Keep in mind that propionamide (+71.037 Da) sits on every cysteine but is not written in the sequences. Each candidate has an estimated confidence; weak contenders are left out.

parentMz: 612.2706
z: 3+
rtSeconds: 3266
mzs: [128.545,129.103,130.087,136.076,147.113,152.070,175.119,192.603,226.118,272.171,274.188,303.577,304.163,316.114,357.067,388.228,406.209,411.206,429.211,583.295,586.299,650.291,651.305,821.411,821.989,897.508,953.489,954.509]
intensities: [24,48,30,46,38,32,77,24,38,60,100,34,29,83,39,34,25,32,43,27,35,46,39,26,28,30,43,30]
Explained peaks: [(175.12, "y1"), (274.19, "y2"), (388.23, "y3"), (650.29, "y5"), (316.11, "b3"), (586.30, "y5-CH4SO")]
Hits:
1) AEDLPQMDDAVM[+15.9949]DNVR 0.90
Mass error: +1.4 ppm
Neutral mass: 1833.790 Da

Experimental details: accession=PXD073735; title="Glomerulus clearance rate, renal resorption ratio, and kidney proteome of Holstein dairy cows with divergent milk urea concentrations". Biological source: Bos taurus. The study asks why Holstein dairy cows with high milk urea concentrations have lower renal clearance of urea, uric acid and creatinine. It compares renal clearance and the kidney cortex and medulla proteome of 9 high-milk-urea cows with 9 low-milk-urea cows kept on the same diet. Experimental condition: strain: German Holstein; material: kidney cortex and medulla; medium: total mixed ration, 15% crude protein. The digestion used trypsin. Acquisition was done on Q Exactive HF.